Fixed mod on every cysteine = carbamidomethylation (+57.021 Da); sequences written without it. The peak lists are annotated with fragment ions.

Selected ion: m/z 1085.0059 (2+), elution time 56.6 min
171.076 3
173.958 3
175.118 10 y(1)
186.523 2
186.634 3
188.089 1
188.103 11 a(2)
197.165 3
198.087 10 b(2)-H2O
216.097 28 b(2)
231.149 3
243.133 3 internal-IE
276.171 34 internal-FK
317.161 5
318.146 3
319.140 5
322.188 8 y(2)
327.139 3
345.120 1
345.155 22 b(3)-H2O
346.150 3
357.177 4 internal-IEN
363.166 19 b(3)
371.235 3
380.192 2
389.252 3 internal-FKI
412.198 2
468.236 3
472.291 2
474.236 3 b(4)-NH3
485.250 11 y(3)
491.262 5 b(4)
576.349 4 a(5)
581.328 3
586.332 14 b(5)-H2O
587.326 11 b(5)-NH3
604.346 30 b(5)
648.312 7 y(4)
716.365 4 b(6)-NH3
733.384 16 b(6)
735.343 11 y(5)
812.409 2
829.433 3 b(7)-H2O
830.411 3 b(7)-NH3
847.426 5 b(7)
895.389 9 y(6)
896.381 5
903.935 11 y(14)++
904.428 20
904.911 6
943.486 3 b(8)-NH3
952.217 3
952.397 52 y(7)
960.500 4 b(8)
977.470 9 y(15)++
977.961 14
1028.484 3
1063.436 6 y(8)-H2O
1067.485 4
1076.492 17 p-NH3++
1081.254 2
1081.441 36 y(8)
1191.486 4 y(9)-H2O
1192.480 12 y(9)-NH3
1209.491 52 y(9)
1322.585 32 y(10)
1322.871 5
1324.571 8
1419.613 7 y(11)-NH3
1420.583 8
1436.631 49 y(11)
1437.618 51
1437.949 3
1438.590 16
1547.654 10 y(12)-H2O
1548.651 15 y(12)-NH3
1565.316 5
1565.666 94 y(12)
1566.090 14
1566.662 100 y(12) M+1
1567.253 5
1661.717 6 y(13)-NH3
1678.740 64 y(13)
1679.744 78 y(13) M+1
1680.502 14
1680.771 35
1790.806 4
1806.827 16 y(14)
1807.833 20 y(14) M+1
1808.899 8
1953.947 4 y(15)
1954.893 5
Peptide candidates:
  NTFKIENLQEGCSYYFR, probability 0.99
PTMs: only the fixed ones | Error: -1.1 ppm | Explained intensity: 77% | Bond coverage: 15 of 16 | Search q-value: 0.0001 | Source protein: Titin (Ttn, A2ASS6) | Position in protein: 27044-27060 | Species: Mus musculus | Neutral mass: 2167.997 Da

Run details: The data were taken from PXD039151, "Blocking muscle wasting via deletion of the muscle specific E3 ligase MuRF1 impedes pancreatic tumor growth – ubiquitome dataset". The sample under study is from Mus musculus. The study asks whether the muscle-specific E3 ubiquitin ligase MuRF1 is required for muscle wasting caused by pancreatic cancer. Wild-type and MuRF1 knockout mice received orthotopic KPC pancreatic tumor cells or saline (sham), and tibialis anterior muscles were collected over tumor progression. This dataset covers the ubiquitinome, measured on pooled muscle samples per group. Peptides were produced with trypsin as the protease. Setup: Orbitrap Fusion Lumos, HCD.